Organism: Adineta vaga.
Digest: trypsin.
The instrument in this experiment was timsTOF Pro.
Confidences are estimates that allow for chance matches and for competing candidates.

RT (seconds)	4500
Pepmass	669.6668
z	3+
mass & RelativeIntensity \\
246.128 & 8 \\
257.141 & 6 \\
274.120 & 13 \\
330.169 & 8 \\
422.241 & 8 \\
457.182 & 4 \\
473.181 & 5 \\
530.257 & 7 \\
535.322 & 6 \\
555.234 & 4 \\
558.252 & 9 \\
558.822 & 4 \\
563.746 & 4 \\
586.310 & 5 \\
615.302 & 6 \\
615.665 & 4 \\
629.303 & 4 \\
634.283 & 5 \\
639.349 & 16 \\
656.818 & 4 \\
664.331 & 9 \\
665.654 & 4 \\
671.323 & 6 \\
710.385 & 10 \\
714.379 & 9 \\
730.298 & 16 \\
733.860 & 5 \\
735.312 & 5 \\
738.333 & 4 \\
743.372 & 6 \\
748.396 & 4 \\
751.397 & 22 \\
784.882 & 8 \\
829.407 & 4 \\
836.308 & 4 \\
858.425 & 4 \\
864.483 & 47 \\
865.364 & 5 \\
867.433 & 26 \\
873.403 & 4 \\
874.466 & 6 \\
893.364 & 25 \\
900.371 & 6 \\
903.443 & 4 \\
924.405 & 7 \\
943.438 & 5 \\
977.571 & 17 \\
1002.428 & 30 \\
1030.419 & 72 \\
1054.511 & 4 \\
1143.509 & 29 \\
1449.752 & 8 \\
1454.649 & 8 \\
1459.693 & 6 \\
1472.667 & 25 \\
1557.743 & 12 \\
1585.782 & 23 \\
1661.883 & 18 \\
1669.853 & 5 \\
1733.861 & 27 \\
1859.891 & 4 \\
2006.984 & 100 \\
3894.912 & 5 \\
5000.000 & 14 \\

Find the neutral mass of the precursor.
2005.979 Da = 3 × (m/z − 1.00728).

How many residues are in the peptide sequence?
A total of 16 residues.

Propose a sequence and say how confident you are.
C[Carbamidomethyl]IFHGDYHILTDIFQK
Estimated probability: 99%

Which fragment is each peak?
422.241 y3, 535.322 y4, 751.397 y6, 864.483 y7, 977.571 y8, 639.349 y10 2+, 1449.752 y12, 1733.861 y14, 867.433 y14 2+, 274.120 b2, 558.252 b4, 730.298 b6, 893.364 b7, 1030.419 b8, 1143.509 b9, 1472.667 b12, 784.882 y13-H2O 2+, 858.425 y14-H2O 2+, 1454.649 b12-H2O, 246.128 a2, 530.257 a4, 865.364 a7, 1002.428 a8, 2006.984 precursor, 457.182 internal-FHGD, 473.181 internal-HGDY